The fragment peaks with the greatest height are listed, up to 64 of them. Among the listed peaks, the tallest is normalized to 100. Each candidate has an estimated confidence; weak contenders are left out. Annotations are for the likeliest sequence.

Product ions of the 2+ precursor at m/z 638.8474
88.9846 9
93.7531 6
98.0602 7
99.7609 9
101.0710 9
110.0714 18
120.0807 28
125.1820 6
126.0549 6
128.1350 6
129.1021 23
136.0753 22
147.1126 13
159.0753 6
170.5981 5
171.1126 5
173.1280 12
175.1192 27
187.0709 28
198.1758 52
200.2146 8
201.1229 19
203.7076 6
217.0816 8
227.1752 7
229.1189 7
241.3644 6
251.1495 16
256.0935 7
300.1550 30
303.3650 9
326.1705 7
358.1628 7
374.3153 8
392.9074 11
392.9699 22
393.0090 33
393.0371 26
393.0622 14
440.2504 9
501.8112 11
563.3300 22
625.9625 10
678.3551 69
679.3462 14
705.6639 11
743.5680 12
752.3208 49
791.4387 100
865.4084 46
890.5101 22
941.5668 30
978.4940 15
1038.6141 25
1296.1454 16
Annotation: 175.1192 y1 +R, 563.3300 y5, 678.3551 y6 +D, 791.4387 y7 +I, 890.5101 y8 +V, 171.1126 b2 +LG, 120.0807 imm. F
Proposed peptide: LGDTVIDALGFR
Reliability: 0.99
Not ruled out: none
Molecular formula: C57H93N15O18; Mass error: -1.6 ppm; Matched intensity: 27%; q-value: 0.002; Protein match: Serine/threonine kinase (A0A3Q0KQ72); Location: 1489-1500; Organism: Schistosoma mansoni; Order not fixed by the main ion series: L1-G2, D3-T4, A8-F11
Likely interfering peptide: DALLLWC[Carbamidomethyl]QMK (2+, m/z 639.32): 147.1126 y1, 187.0709 b2, 300.1550 b3, 752.3208 y5, 865.4084 y6, 978.4940 y7

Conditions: The sample under study is from Schistosoma mansoni. Conditions of this sample: material: esophageal fragment of adult worm; time: adult, 45 days after mouse infection. Digestion protease: trypsin. Instrument for these spectra: Q Exactive HF.